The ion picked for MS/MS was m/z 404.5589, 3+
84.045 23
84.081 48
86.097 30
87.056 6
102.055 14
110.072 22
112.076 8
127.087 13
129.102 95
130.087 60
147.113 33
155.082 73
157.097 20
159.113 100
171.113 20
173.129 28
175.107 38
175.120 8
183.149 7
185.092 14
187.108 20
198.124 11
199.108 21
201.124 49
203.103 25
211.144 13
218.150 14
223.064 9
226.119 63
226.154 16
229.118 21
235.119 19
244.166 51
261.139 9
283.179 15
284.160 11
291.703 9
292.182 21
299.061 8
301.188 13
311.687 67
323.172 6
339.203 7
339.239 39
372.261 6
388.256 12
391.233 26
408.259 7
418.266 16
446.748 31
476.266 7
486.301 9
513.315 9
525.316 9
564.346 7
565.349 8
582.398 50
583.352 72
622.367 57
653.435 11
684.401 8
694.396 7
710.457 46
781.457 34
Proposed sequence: TTVEPTPGKGPK [99%]
Mods: none | Theoretical neutral mass: 1210.6558 Da | Share of listed intensity explained: 40% | Bonds covered: 8 of 11 | Neutral mass: 1210.655 Da
Ions assigned: Imm-E-18 = 84.045 | Imm-K-17 = 84.081 | Imm-E = 102.055 | y1-18 = 129.102 | y1-17 = 130.087 | y1 = 147.113 | a2 = 175.107 | b2-18 = 185.092 | b2 = 203.103 | y2-18 = 226.154 | y2 = 244.166 | y3-18 = 283.179 | b3-18 = 284.160 | y6^2+ = 292.182 | y3 = 301.188 | y8^2+ = 391.233 | y9-18^2+ = 446.748 | y5 = 486.301 | y6 = 583.352 | y7 = 684.401 | y8 = 781.457

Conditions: Species listed for the study: Homo sapiens and Mus musculus. The peptides come from proteins digested with trypsin. MS/MS acquired on Q Exactive.